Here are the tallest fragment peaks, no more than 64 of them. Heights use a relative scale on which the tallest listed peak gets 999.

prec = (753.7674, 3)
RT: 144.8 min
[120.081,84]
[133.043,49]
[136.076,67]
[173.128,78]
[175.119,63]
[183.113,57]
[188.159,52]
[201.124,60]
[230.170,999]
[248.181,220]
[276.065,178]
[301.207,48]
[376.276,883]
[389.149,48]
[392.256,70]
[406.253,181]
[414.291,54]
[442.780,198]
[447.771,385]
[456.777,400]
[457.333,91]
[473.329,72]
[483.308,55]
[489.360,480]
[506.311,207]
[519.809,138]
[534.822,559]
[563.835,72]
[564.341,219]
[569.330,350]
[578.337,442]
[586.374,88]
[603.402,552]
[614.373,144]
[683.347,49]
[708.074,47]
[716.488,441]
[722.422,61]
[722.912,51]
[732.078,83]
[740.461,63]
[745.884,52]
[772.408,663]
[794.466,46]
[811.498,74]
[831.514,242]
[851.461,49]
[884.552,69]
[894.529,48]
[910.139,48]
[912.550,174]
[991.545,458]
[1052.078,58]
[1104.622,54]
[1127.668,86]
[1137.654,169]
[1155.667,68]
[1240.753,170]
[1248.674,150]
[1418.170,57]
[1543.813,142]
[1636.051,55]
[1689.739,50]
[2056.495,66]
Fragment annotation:
| m/z | ion |
|---|---|
| 376.276 | y1 +K(+229.16) |
| 489.360 | y2 +L |
| 603.402 | y3 +N |
| 716.488 | y4 +L |
| 831.514 | y5 +D |
| 991.545 | y6 +C(+57.02) |
| 1104.622 | y7 +I |
| 1248.674 | y9 +GS |
| 740.461 | b5 |
| 811.498 | b6 +A |
| 406.253 | b6^2+ |
| 912.550 | b7 +T |
| 456.777 | b7^2+ |
| 506.311 | b8^2+ +V |
| 534.822 | b9^2+ +G |
| 1155.667 | b10 +S |
| 578.337 | b10^2+ |
| 1543.813 | b13 +IC(+57.02)D |
| 772.408 | b13^2+ |
| 586.374 | y3-17 |
| 794.466 | b6-17 |
| 894.529 | b7-18 |
| 447.771 | b7-18^2+ |
| 1137.654 | b10-18 |
| 569.330 | b10-18^2+ |
| 884.552 | a7 |
| 1127.668 | a10 |
| 173.128 | internal-TV-28 |
| 183.113 | internal-TV-18 |
| 201.124 | internal-TV |
| 276.065 | internal-C(+57.02)D |
| 389.149 | internal-IC(+57.02)D |
| 133.043 | immonium C(cam) |
| 230.170 | tag ion |
Likeliest peptide: (+229.16)-RAPSVATVGSIC(+57.02)DLNLK(+229.16), near certain, 99%
Elemental formula: C92[13C]8H173N25[15N]2O29S; Precursor error: -0.8 ppm; Share of listed intensity explained: 78%; Bonds covered: 12 of 16; Source protein: Filamin-B (FLNB, O75369); Measured neutral mass: 2258.280 Da; Order taken from the database: R1-V5

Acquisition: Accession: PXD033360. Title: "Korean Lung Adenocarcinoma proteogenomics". Species sampled: Homo sapiens. Conditions of this sample: material: lung tissue; clinical group: never-smoker lung adenocarcinoma without EGFR or ALK alteration; extract: tryptic peptides, high-pH reversed-phase fraction, global proteome; fraction: 9. Digestion of the proteins employed trypsin. The instrument in this experiment was Q Exactive; ions were fragmented by HCD.